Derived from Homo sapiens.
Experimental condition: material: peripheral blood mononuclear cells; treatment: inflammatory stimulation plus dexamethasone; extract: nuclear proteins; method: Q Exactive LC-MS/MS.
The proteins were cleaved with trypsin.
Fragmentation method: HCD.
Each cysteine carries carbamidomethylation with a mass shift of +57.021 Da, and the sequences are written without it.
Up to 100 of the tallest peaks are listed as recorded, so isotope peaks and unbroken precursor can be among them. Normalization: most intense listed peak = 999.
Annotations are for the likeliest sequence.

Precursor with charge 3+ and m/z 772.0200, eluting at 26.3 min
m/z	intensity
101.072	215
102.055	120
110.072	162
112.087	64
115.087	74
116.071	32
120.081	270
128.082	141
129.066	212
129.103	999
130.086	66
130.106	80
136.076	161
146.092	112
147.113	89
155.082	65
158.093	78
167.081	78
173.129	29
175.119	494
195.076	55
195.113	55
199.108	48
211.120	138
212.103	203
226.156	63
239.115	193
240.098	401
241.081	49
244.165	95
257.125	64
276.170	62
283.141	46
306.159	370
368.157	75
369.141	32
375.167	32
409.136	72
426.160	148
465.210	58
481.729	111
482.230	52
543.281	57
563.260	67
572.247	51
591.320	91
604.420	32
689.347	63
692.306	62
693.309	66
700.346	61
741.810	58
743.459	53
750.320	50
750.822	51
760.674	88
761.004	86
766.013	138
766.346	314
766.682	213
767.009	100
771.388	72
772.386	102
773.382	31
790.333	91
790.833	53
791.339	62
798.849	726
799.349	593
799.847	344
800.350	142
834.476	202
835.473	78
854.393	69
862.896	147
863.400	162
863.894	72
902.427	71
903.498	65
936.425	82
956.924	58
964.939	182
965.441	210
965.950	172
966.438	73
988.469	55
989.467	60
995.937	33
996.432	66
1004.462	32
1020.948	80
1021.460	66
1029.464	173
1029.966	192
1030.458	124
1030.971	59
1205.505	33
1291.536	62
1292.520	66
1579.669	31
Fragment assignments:
175.119 → y1 +R
306.159 → y2 +M
563.260 → y4 +QE
692.306 → y5 +E
481.729 → y7 2+ +NR
693.309 → y10 2+ +YME
750.320 → y11 2+ +N
798.849 → y12 2+ +P
862.896 → y13 2+ +K
936.425 → y14 2+ +F
964.939 → y15 2+ +G
1029.464 → y16 2+ +E
257.125 → b2 +QQ
158.093 → y1-NH3
1205.505 → y9-NH3
741.810 → y11-NH3 2+
1579.669 → y12-NH3
790.333 → y12-NH3 2+
854.393 → y13-NH3 2+
1020.948 → y16-NH3 2+
239.115 → b2-H2O
240.098 → b2-NH3
368.157 → b3-H2O
369.141 → b3-NH3
426.160 → b4-NH3
572.247 → b5-H2O
700.346 → b6-H2O
995.937 → b16-H2O 2+
996.432 → b16-NH3 2+
101.072 → a1
766.013 → parent-H2O 3+
766.346 → parent-NH3 3+
212.103 → internal-PN
226.156 → internal-KP
276.170 → internal-FK
375.167 → internal-PNY
102.055 → imm(E)
112.087 → imm(R-NH3)
120.081 → imm(F)
136.076 → imm(Y)
482.230 → y7 2+ M+1
750.822 → y11 2+ M+1
766.682 → parent-NH3 3+ M+1
790.833 → y12-NH3 2+ M+1
791.339 → y12-NH3 2+ M+2
799.349 → y12 2+ M+1
799.847 → y12 2+ M+2
800.350 → y12 2+ M+3
863.400 → y13 2+ M+1
965.441 → y15 2+ M+1
965.950 → y15 2+ M+2
1029.966 → y16 2+ M+1
Top hit: QQEGFKPNYMENREQEMR, probability 0.99
Molecular formula: C96H148N30O33S2
Calculated mass: 2313.0266 Da
Mass error: +5.0 ppm
Bonds covered: 12 of 17
Protein: Paraspeckle component 1 (PSPC1, Q8WXF1)
Protein positions: 375-392
Organism: Homo sapiens
Order not fixed by the main ion series: Y9-E11, N12-R13, Q15-E16